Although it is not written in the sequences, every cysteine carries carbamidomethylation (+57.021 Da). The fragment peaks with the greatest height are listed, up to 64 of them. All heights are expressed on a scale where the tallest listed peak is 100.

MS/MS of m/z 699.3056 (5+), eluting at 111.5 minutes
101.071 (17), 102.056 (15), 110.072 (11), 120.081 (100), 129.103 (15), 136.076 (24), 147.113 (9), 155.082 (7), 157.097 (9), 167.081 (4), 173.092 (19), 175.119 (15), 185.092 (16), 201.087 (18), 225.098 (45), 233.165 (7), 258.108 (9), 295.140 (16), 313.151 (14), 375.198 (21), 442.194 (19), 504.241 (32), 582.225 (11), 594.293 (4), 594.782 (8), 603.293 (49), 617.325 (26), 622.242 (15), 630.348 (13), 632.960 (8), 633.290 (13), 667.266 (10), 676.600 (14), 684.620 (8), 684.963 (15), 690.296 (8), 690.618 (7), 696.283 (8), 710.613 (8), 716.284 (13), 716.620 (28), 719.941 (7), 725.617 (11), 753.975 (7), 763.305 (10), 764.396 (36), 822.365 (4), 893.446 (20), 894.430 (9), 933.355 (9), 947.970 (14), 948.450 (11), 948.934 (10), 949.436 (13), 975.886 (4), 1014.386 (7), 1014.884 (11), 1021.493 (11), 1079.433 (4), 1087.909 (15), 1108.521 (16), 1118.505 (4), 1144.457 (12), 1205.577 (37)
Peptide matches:
1. SHGGAGDNGGGDDSKHGAGDDYFIPSQEFLEAER, 90%
Modifications: none
Formula: C146H210N44O57
Calculated mass: 3491.4886 Da
Cleavages seen: 14 of 33
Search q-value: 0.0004
Source protein: SPARC-like protein 1 (Sparcl1, P70663)
Protein positions: 328-361
Taxon: Mus musculus
Measured neutral mass: 3491.492 Da
Residues the ladder does not order: S1-H2, G3-D7, N8-D21, A32-E33
What each peak is: {"175.119": "y1", "375.198": "y3", "504.241": "y4", "617.325": "y5", "764.396": "y6", "893.446": "y7", "1021.493": "y8", "1108.521": "y9", "1205.577": "y10", "603.293": "y10(2+)", "225.098": "b2", "582.225": "b7", "622.242": "b21(3+)", "1014.386": "b22(2+)", "676.600": "b22(3+)", "1087.909": "b23(2+)", "725.617": "b23(3+)", "1144.457": "b24(2+)", "763.305": "b24(3+)", "594.293": "y10-18(2+)", "594.782": "y10-17(2+)", "949.436": "y16-18(2+)", "716.284": "b16-18(2+)", "157.097": "int(PS-28)", "167.081": "int(PS-18)", "173.092": "int(EA-28)", "185.092": "int(PS)", "201.087": "int(EA)", "258.108": "int(QE)", "295.140": "int(PSQ-18)", "313.151": "int(PSQ)", "442.194": "int(PSQE)", "101.071": "imm. Q", "102.056": "imm. E", "110.072": "imm. H", "120.081": "imm. F", "136.076": "imm. Y", "1014.884": "b22(2+) isotope"}

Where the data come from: The sample is from Mus musculus. The sample: material: cerebrospinal fluid; time: adult. The proteins had been digested by trypsin. Fragment spectra were generated by HCD and measured on Q Exactive.